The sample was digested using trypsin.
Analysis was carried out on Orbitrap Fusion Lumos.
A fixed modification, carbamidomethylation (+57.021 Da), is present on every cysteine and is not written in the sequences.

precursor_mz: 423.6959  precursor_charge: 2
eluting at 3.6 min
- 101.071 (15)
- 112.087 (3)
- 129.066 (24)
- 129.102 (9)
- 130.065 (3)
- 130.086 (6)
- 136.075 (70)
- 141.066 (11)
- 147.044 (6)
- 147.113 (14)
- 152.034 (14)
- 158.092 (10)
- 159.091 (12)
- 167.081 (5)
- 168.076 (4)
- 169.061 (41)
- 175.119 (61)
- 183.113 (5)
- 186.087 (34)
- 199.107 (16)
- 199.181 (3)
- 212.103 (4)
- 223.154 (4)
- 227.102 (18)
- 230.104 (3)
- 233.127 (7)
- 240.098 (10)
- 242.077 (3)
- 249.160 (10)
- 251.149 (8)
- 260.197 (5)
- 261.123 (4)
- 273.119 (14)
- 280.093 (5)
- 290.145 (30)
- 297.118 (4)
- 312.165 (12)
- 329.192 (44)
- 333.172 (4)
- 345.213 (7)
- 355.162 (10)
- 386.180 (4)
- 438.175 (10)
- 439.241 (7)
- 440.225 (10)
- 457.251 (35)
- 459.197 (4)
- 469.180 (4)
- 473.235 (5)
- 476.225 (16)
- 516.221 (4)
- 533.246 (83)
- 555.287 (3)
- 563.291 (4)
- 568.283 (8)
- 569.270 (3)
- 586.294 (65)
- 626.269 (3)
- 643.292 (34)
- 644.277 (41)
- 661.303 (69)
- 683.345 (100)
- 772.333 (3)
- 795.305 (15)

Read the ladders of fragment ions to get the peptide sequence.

With m/z 423.6959 and charge 2+, the precursor has a neutral mass of 845.377 Da.

With water plus a proton (19.018) as the starting point, the y ladder from the C-terminus reads:
y1 175.119: +156.101 = R
y2 290.145: +115.026 = D
y3 476.225: +186.080 = W
y4 533.246: +57.021 = G
y5 661.303: +128.057 = Q
Delta (MH+ - last y): 185.08 = a gap (could be A + N, or G + Q, in either order)

These singly charged ions give only part of the sequence: [185.08]QGWDR.

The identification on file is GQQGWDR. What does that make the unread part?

The gap of 185.08 is GQ, calculated 185.080.
Peptide mass: 845.378 Da (calculated).

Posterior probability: 0.99
Fragment annotation: 175.119 = y1, 290.145 = y2, 476.225 = y3, 533.246 = y4, 661.303 = y5, 186.087 = b2, 273.119 = y2-NH3, 459.197 = y3-NH3, 516.221 = y4-NH3, 643.292 = y5-H2O, 644.277 = y5-NH3, 772.333 = y6-NH3, 386.180 = y6-H2O++, 168.076 = b2-H2O, 169.061 = b2-NH3, 297.118 = b3-NH3, 158.092 = a2, 101.071 = immonium Q, 112.087 = immonium R-NH3, 159.091 = immonium W